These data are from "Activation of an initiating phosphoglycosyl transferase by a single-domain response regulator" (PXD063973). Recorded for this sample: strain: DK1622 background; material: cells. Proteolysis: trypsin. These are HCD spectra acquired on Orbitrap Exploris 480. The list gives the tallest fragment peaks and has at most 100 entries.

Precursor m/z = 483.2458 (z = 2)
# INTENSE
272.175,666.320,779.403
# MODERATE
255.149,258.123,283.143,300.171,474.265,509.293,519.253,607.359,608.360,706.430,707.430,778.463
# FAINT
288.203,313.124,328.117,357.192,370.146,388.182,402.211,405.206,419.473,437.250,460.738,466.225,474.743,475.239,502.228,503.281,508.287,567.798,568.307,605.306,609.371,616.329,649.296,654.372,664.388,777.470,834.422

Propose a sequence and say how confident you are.
- WLFNTER, 98%

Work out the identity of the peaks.
272.175 is a2, 300.171 is b2, 388.182 is y3-NH3, 405.206 is y3, 502.228 is y4-NH3, 519.253 is y4, 649.296 is y5-NH3, 666.320 is y5, 779.403 is y6
Further peaks fit a co-eluting peptide: WAVVAYVR, 2+, precursor 482.27. Ions: 258.123 is b2, 357.192 is b3, 437.250 is y3, 508.287 is y4, 607.359 is y5, 706.430 is y6